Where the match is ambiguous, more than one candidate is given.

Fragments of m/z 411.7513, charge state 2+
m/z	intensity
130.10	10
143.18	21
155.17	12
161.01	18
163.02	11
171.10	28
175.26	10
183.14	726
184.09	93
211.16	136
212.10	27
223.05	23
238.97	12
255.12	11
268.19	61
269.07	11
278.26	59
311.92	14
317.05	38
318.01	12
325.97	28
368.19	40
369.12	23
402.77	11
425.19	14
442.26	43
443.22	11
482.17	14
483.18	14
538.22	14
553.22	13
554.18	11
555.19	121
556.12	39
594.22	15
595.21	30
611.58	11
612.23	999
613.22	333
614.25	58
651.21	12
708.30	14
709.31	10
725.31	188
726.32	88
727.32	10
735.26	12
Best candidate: IPWSALK[Label:13C(6)15N(2)]
Confidence: 90%
Molecular formula: C34[13C]6H63N7[15N]2O9
Mass error: -1.2 ppm
Intensity explained: 70%
Stretches of unproven order: I1-P2, W3-A5, L6-K7
Assigned peaks: 612.23 y(5) | 183.14 a(2) | 613.22 y(5) iso1 | 211.16 b(2) | 555.19 b(5) | 268.19 y(2) | 556.12 b(5) iso1 | 595.21 y(5)-NH3

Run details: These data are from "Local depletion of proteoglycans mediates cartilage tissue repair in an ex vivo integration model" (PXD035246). Taxonomy: Sus scrofa domesticus. Porcine articular cartilage explants were injured (cut) or left uninjured and cultured to study how damaged cartilage surfaces integrate. Newly synthesized proteins were labelled by pulsed SILAC (heavy arginine and lysine for 7 days after a light pre-culture) and the integration tissue was analysed by proteomics. Conditions of this sample: material: articular cartilage explant; medium: SILAC DMEM with 10% dialyzed FBS, heavy arginine and lysine. The proteins had been digested by trypsin. The instrument was Orbitrap Fusion Lumos, and the fragmentation method was HCD. Low-resolution MS/MS; allow 0.5 m/z on fragment masses.